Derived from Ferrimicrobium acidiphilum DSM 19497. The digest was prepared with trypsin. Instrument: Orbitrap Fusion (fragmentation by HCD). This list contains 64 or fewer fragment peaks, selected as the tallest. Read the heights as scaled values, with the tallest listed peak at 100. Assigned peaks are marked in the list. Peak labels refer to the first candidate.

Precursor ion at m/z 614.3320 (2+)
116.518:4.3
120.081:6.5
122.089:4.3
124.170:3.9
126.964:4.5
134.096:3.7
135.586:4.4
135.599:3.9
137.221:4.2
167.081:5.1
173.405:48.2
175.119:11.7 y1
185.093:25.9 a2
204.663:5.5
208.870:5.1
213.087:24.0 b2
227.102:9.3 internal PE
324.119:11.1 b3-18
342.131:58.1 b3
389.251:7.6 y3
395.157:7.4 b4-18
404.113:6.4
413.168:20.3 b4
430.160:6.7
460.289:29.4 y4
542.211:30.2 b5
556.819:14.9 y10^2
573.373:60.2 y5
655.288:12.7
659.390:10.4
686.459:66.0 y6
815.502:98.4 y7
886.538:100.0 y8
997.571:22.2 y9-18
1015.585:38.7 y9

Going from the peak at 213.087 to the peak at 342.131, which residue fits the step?
The spacing of 129.044 matches glutamate (E), whose residue mass is 129.043.

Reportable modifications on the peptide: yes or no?
Negative.

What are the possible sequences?
DPEAEIIATLR
ID confidence: very strong